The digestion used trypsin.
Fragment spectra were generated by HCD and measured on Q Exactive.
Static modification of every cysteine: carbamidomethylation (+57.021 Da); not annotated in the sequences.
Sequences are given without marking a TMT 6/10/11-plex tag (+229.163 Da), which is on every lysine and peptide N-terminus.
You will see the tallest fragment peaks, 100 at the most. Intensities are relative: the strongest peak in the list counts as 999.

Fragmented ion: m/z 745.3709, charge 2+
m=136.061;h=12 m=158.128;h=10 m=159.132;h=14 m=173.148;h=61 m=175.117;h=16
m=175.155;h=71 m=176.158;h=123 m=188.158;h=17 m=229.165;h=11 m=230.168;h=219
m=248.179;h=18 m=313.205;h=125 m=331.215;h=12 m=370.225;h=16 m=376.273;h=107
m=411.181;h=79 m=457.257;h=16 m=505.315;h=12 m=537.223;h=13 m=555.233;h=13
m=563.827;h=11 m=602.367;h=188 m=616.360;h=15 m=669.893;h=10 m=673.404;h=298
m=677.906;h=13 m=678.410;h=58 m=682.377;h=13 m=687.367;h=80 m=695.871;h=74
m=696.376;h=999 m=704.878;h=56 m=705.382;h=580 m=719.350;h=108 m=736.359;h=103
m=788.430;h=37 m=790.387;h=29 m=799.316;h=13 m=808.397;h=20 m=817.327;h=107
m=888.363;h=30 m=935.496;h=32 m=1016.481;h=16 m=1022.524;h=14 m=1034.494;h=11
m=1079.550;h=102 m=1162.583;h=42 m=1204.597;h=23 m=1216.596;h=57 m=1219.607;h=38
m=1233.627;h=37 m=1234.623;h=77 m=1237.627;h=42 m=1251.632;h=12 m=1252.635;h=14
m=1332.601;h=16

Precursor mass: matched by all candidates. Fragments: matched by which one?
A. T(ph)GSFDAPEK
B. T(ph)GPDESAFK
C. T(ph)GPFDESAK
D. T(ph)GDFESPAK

A
Matching b and y ions: 12 for A, 4 for B, 4 for C and 4 for D.

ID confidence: secure
Fragment ions: 376.27 is y1 | 505.32 is y2 | 602.37 is y3 | 673.40 is y4 | 788.43 is y5 | 935.50 is y6 | 1022.52 is y7 | 1079.55 is y8 | 411.18 is b1 | 555.23 is b3 | 817.33 is b5 | 888.36 is b6 | 370.23 is b2-H3PO4 | 457.26 is b3-H3PO4 | 537.22 is b3-H2O | 719.35 is b5-H3PO4 | 799.32 is b5-H2O | 790.39 is b6-H3PO4 | 1016.48 is b8-H3PO4 | 696.38 is p-H3PO4²⁺ | 736.36 is p-H2O²⁺ | 230.17 is tag ion